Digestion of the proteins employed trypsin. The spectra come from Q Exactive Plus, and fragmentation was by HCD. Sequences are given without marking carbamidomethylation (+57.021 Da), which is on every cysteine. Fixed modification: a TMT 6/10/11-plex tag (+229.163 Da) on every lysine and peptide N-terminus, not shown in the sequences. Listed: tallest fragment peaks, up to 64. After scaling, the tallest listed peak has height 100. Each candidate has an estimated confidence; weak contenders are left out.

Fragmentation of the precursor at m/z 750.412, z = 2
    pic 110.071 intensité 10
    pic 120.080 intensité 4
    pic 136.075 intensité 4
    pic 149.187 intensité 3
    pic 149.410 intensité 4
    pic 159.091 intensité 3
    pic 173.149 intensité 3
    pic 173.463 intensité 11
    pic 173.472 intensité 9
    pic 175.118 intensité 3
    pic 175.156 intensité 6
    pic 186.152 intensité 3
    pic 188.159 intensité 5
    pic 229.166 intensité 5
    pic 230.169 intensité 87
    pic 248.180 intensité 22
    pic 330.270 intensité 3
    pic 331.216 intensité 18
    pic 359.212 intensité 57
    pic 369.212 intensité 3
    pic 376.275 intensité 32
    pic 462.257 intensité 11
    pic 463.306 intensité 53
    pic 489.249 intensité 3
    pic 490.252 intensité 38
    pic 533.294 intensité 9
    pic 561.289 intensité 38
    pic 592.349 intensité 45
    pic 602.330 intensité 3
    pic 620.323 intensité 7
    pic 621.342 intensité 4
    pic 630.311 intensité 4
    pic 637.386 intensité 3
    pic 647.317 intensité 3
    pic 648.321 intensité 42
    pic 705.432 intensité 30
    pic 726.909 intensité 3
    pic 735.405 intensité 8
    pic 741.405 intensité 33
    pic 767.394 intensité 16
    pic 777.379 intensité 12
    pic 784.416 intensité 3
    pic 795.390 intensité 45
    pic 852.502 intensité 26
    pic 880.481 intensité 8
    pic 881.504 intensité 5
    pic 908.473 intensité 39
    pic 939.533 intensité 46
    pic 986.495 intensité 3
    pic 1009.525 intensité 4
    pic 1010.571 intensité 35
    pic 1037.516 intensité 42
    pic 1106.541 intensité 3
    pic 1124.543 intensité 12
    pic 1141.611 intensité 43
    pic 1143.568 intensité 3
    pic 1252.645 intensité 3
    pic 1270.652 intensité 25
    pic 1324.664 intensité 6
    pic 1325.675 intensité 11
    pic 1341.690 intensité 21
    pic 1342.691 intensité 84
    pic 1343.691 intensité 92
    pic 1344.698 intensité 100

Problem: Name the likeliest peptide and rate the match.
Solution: EMASFIESK
P(correct): 0.99

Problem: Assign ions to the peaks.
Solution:
376.28: y1
463.31: y2
592.35: y3
705.43: y4
852.50: y5
939.53: y6
1010.57: y7
1141.61: y8
359.21: b1
490.25: b2
561.29: b3
648.32: b4
795.39: b5
908.47: b6
1037.52: b7
1124.54: b8
630.31: b4-H2O
777.38: b5-H2O
1106.54: b8-H2O
331.22: a1
462.26: a2
533.29: a3
620.32: a4
767.39: a5
880.48: a6
1009.53: a7
741.41: precursor-H2O++
120.08: imm F
230.17: tag ion

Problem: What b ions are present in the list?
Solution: b1, b2, b3, b4, b5, b6, b7 and b8.

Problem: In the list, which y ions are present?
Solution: y1, y2, y3, y4, y5, y6, y7 and y8.

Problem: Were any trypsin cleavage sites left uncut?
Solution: The peptide contains none.

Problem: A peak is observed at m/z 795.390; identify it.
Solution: m/z 795.390 is b5: the first 5 residues (EMASF), charge 1+.